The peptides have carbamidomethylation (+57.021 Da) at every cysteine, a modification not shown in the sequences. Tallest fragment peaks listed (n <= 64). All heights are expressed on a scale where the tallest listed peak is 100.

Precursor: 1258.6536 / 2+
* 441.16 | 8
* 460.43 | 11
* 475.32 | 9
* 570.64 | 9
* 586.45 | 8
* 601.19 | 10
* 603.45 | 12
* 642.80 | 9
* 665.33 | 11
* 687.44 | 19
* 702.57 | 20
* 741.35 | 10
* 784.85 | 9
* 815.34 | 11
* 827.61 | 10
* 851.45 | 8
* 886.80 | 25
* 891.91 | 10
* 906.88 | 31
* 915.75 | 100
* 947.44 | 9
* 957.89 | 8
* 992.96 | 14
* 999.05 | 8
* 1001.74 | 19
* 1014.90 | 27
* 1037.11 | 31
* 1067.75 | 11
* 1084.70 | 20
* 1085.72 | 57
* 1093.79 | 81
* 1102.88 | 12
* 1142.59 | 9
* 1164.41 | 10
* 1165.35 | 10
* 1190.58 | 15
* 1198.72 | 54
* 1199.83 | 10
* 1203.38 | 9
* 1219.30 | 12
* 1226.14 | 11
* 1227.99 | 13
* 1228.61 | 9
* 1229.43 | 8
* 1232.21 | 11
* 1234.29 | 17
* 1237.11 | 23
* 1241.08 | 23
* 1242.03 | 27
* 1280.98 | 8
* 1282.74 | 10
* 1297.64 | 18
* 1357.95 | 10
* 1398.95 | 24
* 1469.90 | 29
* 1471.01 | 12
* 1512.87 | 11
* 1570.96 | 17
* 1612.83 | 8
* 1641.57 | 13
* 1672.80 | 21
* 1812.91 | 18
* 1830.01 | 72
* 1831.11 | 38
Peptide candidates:
* TNDIAGDGTTTATVLAQAIVREGNK | almost certain, 99%
PTMs: none
Molecular formula: C104H178N32O40
Explained intensity: 62%
Cleavages seen: 15 of 24
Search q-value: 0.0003
Residues whose order the peaks leave open: T1-D3, G6-D7, G8-T10, R21-K25
Identified fragments:
y5-NH3	586.45
y5	603.45
b7	687.44
y6	702.57
y7	815.34
b9-H2O or y16-H2O(2+)	827.61
y8	886.80
y18-H2O(2+)	906.88
y18(2+)	915.75
y20(2+)	1001.74
y9	1014.90
y21(2+)	1037.11
y10-H2O	1067.75
y10	1085.72
y22(2+)	1093.79
y11	1198.72
y11+i	1199.83
y12-NH3	1280.98
y12	1297.64
y13	1398.95
y14	1469.90
y14+i	1471.01
y15	1570.96
b17-H2O	1612.83
y18	1830.01
y18+i	1831.11

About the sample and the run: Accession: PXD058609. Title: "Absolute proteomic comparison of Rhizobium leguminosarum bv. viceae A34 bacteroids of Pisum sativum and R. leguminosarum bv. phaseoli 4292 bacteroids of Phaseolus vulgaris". Bacteroid proteomes of near isogenic Rhizobium leguminosarum strains were compared between pea nodules (bv. viciae A34) and common bean nodules (bv. phaseoli 4292). Absolute protein abundance was measured with a Hi3 spike-in standard, using three biological replicates each run three times. Recorded for this sample: material: root nodule bacteroids. Proteins were subjected to digestion with trypsin. Spectra were recorded on LTQ Orbitrap using CID fragmentation. Expect fragment mass errors of up to 0.5 m/z.